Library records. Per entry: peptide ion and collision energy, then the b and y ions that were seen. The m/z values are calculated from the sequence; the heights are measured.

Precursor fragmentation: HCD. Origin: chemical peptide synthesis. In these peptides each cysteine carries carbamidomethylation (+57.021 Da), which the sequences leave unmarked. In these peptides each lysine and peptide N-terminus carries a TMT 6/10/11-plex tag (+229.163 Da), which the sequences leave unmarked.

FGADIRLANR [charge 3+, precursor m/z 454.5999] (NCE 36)
(175.119, 80) <y1>
(289.162, 10) <y2>
(315.196, 20) <y5++>
(360.199, 50) <y3>
(371.738, 999) <y6++>
(377.239, 40) <b1>
(434.260, 40) <b2>
(445.258, 20) <b6++>
(473.283, 140) <y4>
(493.281, 20) <y9++>
(505.297, 60) <b3>
(594.340, 30) <b9++>
(620.324, 460) <b4>

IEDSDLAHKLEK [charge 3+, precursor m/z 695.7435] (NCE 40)
(343.254, 320) <b1>
(376.276, 559) <y1>
(472.297, 220) <b2>
(488.334, 130) <y4++>
(505.318, 350) <y2>
(556.863, 300) <y5++>
(587.324, 579) <b3>
(592.382, 110) <y6++>
(618.402, 509) <y3>
(648.924, 340) <y7++>
(674.356, 60) <b4>
(706.437, 30) <y8++>
(734.414, 120) <b9++>
(749.953, 210) <y9++>
(789.383, 999) <b5>
(790.956, 30) <b10++>
(807.467, 60) <y10++>
(855.477, 120) <b11++>
(871.988, 170) <y11++>
(902.467, 400) <b6>
(973.504, 470) <b7>
(975.660, 120) <y4>
(1110.563, 140) <b8>
(1112.719, 80) <y5>
(1183.756, 40) <y6>

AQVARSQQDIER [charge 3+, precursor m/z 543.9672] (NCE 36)
(175.119, 659) <y1>
(301.207, 60) <b1>
(304.162, 140) <y2>
(378.240, 120) <b5++>
(417.246, 350) <y3>
(429.266, 180) <b2>
(485.785, 40) <b7++>
(528.334, 190) <b3>
(532.273, 60) <y4>
(549.815, 40) <b8++>
(551.784, 30) <y9++>
(599.371, 80) <b4>
(601.318, 30) <y10++>
(607.328, 999) <b9++>
(660.331, 70) <y5>
(663.870, 150) <b10++>
(665.347, 80) <y11++>
(728.391, 350) <b11++>
(788.390, 80) <y6>
(875.422, 160) <y7>

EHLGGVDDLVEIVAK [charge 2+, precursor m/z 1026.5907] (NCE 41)
(359.213, 859) <b1>
(376.276, 599) <y1>
(447.313, 549) <y2>
(469.251, 70) <b7++>
(496.272, 999) <b2>
(526.764, 639) <b8++>
(546.381, 300) <y3>
(583.306, 150) <b9++>
(609.356, 360) <b3>
(659.465, 180) <y4>
(666.377, 210) <b4>
(723.399, 210) <b5>
(788.508, 180) <y5>
(822.467, 70) <b6>
(887.576, 70) <y6>
(937.494, 150) <b7>
(1000.660, 60) <y7>
(1052.521, 360) <b8>
(1115.687, 40) <y8>
(1165.605, 90) <b9>
(1264.673, 60) <b10>
(1393.716, 80) <b11>

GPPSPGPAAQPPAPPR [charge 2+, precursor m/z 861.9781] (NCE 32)
(287.192, 428) <b1>
(369.224, 143) <y3>
(384.244, 143) <b2>
(568.329, 428) <b4>
(578.317, 71) <y12++>
(634.367, 357) <y6>
(718.886, 999) <y15++>
(961.530, 71) <b9>
(1001.553, 71) <y10>
(1089.589, 357) <b10>
(1155.627, 428) <y12>
(1242.659, 71) <y13>
(1339.712, 214) <y14>
(1354.732, 71) <b13>
(1436.765, 214) <y15>

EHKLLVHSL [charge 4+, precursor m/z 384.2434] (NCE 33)
(110.071, 999) <immonium H>
(132.102, 90) <y1>
(219.134, 100) <y2>
(248.639, 460) <b2++>
(285.181, 160) <b3+++>
(322.876, 180) <b4+++>
(356.193, 160) <y3>
(359.213, 410) <b1>
(360.571, 70) <b5+++>
(427.268, 589) <b3++>
(439.280, 20) <b7+++>
(455.261, 40) <y4>
(468.291, 40) <b8+++>
(483.810, 410) <b4++>
(496.272, 50) <b2>
(519.847, 10) <y7++>
(540.352, 559) <b5++>
(568.345, 30) <y5>
(589.887, 290) <b6++>
(681.429, 20) <y6>

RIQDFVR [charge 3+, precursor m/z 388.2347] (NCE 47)
(175.119, 999) <y1>
(193.639, 190) <b1++>
(274.187, 280) <y2>
(314.211, 160) <b3++>
(371.724, 420) <b4++>
(386.271, 60) <b1>
(421.256, 390) <y3>
(499.355, 170) <b2>
(536.283, 120) <y4>
(627.414, 60) <b3>
(664.341, 80) <y5>
(777.425, 70) <y6>

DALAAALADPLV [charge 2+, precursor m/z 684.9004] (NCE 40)
(231.170, 180) <y2>
(328.223, 290) <y3>
(345.197, 170) <b1>
(416.234, 300) <b2>
(443.250, 20) <y4>
(529.318, 430) <b3>
(600.355, 659) <b4>
(671.393, 849) <b5>
(742.430, 999) <b6>
(855.514, 170) <b7>
(926.551, 70) <b8>
(1041.578, 240) <b9>

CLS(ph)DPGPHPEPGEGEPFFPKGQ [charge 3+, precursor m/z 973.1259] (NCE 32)
(329.708, 10) <y4++>
(390.201, 90) <b1>
(403.242, 20) <y5++>
(503.285, 50) <b2>
(525.303, 60) <y7++>
(561.356, 20) <y3>
(587.252, 90) <b8++>
(658.409, 430) <y4>
(700.299, 180) <b10++>
(759.893, 300) <y12++>
(785.310, 480) <b4>
(805.477, 120) <y5>
(870.369, 20) <b14++>
(872.941, 190) <y14++>
(939.384, 40) <b6>
(941.470, 40) <y15++>
(952.545, 20) <y6>
(989.997, 50) <y16++>
(1018.507, 20) <y17++>
(1049.598, 330) <y7>
(1067.034, 999) <y18++>
(1124.547, 20) <y19++>
(1173.496, 40) <b8>
(1235.662, 50) <y9>
(1518.779, 110) <y12>
(1744.874, 20) <y14>

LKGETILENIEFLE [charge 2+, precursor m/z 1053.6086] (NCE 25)
(261.145, 30) <y2>
(343.254, 10) <b1>
(408.213, 30) <y3>
(537.255, 30) <y4>
(607.400, 30) <b7++>
(650.340, 10) <y5>
(671.921, 80) <b8++>
(700.512, 10) <b2>
(728.942, 250) <b9++>
(764.383, 20) <y6>
(785.484, 410) <b10++>
(850.006, 999) <b11++>
(886.576, 20) <b4>
(923.540, 939) <b12++>
(980.082, 619) <b13++>
(987.624, 10) <b5>
(1100.708, 30) <b6>
(1213.792, 30) <b7>
(1342.835, 20) <b8>
(1456.878, 10) <b9>
(1569.962, 20) <b10>

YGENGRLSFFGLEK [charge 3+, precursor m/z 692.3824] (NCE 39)
(376.276, 999) <y1>
(393.234, 238) <b1>
(450.255, 83) <b2>
(453.735, 274) <b6++>
(505.318, 380) <y2>
(553.793, 48) <b8++>
(579.298, 214) <b3>
(618.402, 143) <y3>
(675.424, 535) <y4>
(700.862, 48) <b10++>
(729.372, 83) <b11++>
(748.925, 119) <y11++>
(750.362, 83) <b5>
(785.914, 71) <b12++>
(822.492, 309) <y5>
(841.957, 166) <y13++>
(850.436, 143) <b13++>
(969.561, 143) <y6>
(1056.593, 119) <y7>
(1169.677, 71) <y8>

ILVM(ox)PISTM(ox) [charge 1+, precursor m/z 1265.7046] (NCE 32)
(166.053, 30) <y1>
(267.101, 20) <y2>
(343.254, 280) <b1>
(354.133, 40) <y3>
(456.338, 569) <b2>
(555.407, 999) <b3>
(564.270, 180) <y5>
(702.442, 689) <b4>
(711.305, 30) <y6>
(799.495, 40) <b5>
(912.579, 200) <b6>
(999.611, 100) <b7>
(1100.659, 50) <b8>

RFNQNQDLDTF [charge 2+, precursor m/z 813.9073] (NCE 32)
(166.086, 40) <y1>
(267.134, 70) <y2>
(386.271, 30) <b1>
(445.246, 20) <b5++>
(509.275, 60) <b6++>
(533.340, 10) <b2>
(566.788, 789) <b7++>
(623.331, 100) <b8++>
(647.383, 40) <b3>
(680.844, 999) <b9++>
(731.368, 160) <b10++>
(775.441, 30) <b4>
(889.484, 50) <b5>
(1017.543, 40) <b6>
(1132.570, 140) <b7>
(1245.654, 40) <b8>
(1360.681, 110) <b9>